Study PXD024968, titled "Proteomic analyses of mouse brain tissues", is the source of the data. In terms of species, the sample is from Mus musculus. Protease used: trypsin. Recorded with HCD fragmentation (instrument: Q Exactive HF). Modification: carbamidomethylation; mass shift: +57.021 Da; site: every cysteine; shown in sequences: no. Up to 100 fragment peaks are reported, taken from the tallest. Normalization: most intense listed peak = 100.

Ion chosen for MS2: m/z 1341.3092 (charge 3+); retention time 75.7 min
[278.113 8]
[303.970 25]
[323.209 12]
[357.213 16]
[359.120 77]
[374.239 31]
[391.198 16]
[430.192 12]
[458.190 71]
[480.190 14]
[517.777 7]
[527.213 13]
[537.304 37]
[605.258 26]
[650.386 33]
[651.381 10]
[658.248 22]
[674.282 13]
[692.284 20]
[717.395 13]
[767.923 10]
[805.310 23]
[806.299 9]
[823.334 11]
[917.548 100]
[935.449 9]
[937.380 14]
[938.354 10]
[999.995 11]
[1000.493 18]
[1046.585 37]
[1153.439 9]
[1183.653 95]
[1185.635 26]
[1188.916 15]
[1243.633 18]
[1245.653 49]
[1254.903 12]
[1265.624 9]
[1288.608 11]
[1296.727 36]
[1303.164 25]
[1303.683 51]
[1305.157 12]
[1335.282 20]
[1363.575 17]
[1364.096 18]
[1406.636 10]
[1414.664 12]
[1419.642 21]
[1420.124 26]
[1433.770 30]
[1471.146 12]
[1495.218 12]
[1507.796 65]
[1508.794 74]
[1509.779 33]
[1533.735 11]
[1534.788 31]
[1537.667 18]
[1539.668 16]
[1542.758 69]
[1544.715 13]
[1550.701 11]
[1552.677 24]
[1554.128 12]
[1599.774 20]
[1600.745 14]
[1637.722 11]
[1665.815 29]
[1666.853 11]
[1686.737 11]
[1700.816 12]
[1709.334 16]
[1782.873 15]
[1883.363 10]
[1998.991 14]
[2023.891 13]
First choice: DDQVFSMNPPKYDKIEDMAMMTHLHEPAVLYNLK with an M+1 precursor
Match confidence: low
Other possibilities: DDQVFSMN(+0.98)PPKYDKIEDMAMMTHLHEPAVLYNLK [very low]
A deamidated peptide is hard to tell from a heavier isotope of the unmodified one.
Taxon: Mus musculus
Measured neutral mass: 4020.906 Da (M+1 peak)
Peak identities, taking the likeliest candidate: internal YN = 278.11 | internal PPK = 323.21 | y3-NH3 = 357.21 | b3 = 359.12 | y3 = 374.24 | internal LYN = 391.20 | a4 = 430.19 | b4 = 458.19 | internal FSMN = 480.19 | y4 = 537.30 | b5 = 605.26 | y5 = 650.39 | b6-H2O = 674.28 | b6 = 692.28 | y12++ = 717.40 | y13++ = 767.92 | b7-H2O = 805.31 | b7-NH3 = 806.30 | b7 = 823.33 | y8 = 917.55 | b8 = 937.38 | y17++ = 1000.00 | y17++ isotope = 1000.49 | y9 = 1046.59 | y10 = 1183.65 | y11 = 1296.73 | p-NH3+++ = 1335.28 | b24++ = 1419.64 | y12 = 1433.77 | b13 = 1537.67 | y26++ = 1542.76 | b26++ = 1552.68 | y27++ = 1599.77 | y17 = 1998.99